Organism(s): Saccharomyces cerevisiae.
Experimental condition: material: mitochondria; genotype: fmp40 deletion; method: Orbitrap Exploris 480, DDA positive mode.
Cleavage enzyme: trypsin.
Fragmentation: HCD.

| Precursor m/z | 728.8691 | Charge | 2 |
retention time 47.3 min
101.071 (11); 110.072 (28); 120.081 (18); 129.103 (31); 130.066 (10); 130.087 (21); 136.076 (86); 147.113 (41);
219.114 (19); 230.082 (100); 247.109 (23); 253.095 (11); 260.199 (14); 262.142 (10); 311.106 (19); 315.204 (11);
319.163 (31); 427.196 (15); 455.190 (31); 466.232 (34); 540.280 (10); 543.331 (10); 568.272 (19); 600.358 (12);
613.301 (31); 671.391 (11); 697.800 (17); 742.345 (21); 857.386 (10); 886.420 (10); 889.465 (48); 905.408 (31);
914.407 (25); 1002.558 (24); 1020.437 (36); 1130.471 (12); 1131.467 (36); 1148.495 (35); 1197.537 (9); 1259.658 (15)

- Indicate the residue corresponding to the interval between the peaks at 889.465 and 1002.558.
  They sit 113.093 apart, and that matches leucine or isoleucine (L/I) (residue mass 113.084).

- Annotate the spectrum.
  110.072 is imm H, 129.103 is y1-H2O, 130.087 is y1-NH3, 147.113 is y1, 260.199 is y2, 427.196 is a4, 455.190 is b4, 540.280 is a5, 543.331 is y4, 568.272 is b5, 600.358 is y5, 671.391 is y6, 857.386 is b8, 889.465 is y8, 914.407 is b9, 1002.558 is y9, 1197.537 is b11

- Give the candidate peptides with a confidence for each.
  * TTDHISMAGPWLK, very high

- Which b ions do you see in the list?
  b4, b5, b8, b9 and b11.

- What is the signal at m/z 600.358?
  Peak at m/z 600.358, assigned y5: the last 5 residues (GPWLK), charge 1+.

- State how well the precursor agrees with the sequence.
  Error +3.8 ppm vs. calculated m/z 728.8663.